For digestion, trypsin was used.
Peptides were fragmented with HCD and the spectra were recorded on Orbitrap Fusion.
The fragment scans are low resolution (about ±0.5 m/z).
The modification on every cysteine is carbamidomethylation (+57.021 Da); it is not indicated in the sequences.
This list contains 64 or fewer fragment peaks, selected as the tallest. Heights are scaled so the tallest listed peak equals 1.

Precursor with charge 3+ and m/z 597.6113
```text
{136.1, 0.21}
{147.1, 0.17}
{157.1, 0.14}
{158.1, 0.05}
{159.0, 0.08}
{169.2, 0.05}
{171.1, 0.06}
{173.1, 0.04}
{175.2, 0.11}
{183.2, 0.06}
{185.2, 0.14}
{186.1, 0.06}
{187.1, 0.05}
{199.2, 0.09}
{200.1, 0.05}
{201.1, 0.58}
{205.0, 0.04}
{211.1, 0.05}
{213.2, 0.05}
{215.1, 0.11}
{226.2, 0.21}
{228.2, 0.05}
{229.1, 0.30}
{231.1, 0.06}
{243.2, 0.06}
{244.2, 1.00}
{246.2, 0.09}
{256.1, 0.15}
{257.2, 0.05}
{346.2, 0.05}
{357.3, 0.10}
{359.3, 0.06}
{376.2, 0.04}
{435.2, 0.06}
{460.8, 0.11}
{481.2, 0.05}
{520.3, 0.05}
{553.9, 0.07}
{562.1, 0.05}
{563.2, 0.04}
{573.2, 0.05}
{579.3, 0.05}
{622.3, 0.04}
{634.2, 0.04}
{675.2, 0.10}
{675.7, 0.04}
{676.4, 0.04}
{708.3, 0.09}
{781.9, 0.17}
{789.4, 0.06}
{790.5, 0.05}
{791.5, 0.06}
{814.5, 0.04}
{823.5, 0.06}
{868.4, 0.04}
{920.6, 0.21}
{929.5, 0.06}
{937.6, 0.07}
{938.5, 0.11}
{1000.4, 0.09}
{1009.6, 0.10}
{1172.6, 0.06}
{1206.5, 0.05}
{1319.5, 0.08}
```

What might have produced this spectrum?
- VEFGDDKADYMYLPK: 99%

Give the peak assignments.
136.1 -> immonium Y, 147.1 -> y1, 201.1 -> a2, 211.1 -> b2-H2O, 226.2 -> y2-H2O, 229.1 -> b2, 244.2 -> y2, 357.3 -> y3, 376.2 -> b3, 520.3 -> y4, 622.3 -> y10(2+), 708.3 -> y12(2+), 781.9 -> y13(2+), 791.5 -> b7, 814.5 -> y6, 929.5 -> y7, 1000.4 -> y8

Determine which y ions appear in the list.
y1, y2, y3, y4, y6, y7, y8, y10, y12 and y13.